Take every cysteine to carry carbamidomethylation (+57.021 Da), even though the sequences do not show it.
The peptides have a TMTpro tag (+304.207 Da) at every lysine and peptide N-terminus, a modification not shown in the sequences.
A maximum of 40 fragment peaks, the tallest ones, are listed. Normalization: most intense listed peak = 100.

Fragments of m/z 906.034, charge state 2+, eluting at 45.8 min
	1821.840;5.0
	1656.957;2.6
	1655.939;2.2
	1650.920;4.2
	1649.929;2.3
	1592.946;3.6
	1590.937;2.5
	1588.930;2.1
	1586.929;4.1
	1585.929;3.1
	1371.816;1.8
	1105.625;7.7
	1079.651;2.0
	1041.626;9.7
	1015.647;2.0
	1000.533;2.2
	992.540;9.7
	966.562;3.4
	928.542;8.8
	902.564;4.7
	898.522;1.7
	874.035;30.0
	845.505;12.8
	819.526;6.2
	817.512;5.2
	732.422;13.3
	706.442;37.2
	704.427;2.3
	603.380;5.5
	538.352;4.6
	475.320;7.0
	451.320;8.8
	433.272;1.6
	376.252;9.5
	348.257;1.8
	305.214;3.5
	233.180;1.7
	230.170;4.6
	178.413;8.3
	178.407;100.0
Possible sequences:
* AVQEIM[+15.9949]IPASK (confidence 0.99)
Elemental formula: C68[13C]14H141N15[15N]4O23S
Matched intensity: 57%
Bonds covered: 9 of 10
Measured neutral mass: 1810.053 Da
Peptide ends: one end was not made by the enzyme
Matched peaks: y1 at 451.320 | y2 at 538.352 | y4 at 706.442 | y5 at 819.526 | y6 at 966.562 | y7 at 1079.651 | b1 at 376.252 | b2 at 475.320 | b3 at 603.380 | b4 at 732.422 | b5 at 845.505 | b6 at 992.540 | b7 at 1105.625 | y6-64 at 902.564 | y7-64 at 1015.647 | y10-64 at 1371.816 | b6-64 at 928.542 | b7-64 at 1041.626 | a1 at 348.257 | a4 at 704.427 | a5 at 817.512 | p-64(2+) at 874.035 | cleaved tag at 305.214

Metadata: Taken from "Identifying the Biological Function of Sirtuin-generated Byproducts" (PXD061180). The biological material was derived from Homo sapiens. Recorded for this sample: strain: HCT116; material: cell lysate; extract: soluble fraction after 48-58 °C heat gradient; multiplexed treatments: water control, O-acetyl-ADP-ribose, ADP-ribose, nicotinamide, NAD, AMP (1 mM each). For digestion, trypsin was used. Fragment spectra were generated by HCD and measured on Orbitrap Fusion Lumos.